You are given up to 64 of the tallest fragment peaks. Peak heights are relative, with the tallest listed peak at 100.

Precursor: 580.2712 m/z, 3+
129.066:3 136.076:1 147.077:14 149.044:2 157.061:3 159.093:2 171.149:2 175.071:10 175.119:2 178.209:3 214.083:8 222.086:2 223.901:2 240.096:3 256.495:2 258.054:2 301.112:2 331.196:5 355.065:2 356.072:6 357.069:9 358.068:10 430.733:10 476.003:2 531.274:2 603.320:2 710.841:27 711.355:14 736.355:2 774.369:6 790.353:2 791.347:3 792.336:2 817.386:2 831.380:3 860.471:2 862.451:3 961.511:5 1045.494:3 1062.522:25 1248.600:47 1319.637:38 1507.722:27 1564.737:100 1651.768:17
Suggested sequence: SSGSTAWSDAELESRR (confidence 99%)
Mods: none
Molecular formula: C70H111N23O29
Mass error: -0.0 ppm
Share of listed intensity explained: 77%
Cleavages seen: 9 of 15
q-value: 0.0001
Order not fixed by the main ion series: S8-D9, A10-R15
Labelled peaks:
1564.737 → y14
1248.600 → y10
1319.637 → y11
1507.722 → y13
710.841 → y12 2+
1062.522 → y9
1651.768 → y15
147.077 → a2
175.071 → b2
430.733 → y7 2+
214.083 → b3-H2O
1045.494 → y9-NH3
157.061 → b2-H2O
159.093 → imm. W
175.119 → y1
817.386 → y15-H2O 2+
301.112 → b4-H2O

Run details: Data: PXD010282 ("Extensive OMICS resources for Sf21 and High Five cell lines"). The study's record names Spodoptera frugiperda and Trichoplusia ni. Experimental condition: strain: High Five; material: cells; extract: tryptic peptides, high pH reversed-phase prefractionated; method: MaxQuant Andromeda peak list, HCD FTMS. Digestion of the proteins employed trypsin. Where isotope peaks gave a fragment's charge, it was converted to its singly charged m/z.